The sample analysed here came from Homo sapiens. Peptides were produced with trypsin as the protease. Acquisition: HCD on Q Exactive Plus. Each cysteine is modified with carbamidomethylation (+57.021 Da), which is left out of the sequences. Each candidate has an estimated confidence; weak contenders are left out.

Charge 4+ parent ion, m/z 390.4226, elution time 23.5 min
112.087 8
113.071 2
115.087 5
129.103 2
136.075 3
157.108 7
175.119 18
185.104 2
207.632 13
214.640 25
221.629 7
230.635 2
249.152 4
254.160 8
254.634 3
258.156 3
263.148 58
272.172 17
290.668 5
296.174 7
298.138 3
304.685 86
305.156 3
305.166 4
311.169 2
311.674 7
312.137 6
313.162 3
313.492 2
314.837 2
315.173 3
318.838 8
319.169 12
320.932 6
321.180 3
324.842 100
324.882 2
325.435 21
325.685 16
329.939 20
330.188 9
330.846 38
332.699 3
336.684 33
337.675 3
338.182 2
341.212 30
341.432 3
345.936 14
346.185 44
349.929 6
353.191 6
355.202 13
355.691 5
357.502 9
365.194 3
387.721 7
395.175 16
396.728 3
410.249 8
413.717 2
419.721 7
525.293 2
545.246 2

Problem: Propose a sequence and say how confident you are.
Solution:
1. RRET(ph)PS(ph)PRPM(ox)R (0.98)

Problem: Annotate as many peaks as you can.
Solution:
| m/z | ion |
|---|---|
| 112.09 | imm R-NH3 |
| 157.11 | b2(2+) |
| 175.12 | y1 |
| 221.63 | b3(2+) |
| 258.16 | y2-CH4SO |
| 263.15 | b4-H3PO4(2+) |
| 304.69 | y5-CH4SO(2+) |
| 311.67 | b5-H3PO4(2+) |
| 312.14 | b4(2+) |
| 336.68 | y5(2+) |
| 395.18 | b6-H3PO4(2+) |
| 419.72 | y7-H3PO4(2+) |
| 525.29 | b4-H3PO4 |

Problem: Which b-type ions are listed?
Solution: b2, b3 and b4.

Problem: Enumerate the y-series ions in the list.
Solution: y1 and y5.

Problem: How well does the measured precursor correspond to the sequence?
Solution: The theoretical m/z is 390.4232, which gives an error of -1.5 ppm.

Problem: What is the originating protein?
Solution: Serine/arginine repetitive matrix protein 2 (SRRM2, Q9UQ35), residues 2735 to 2745.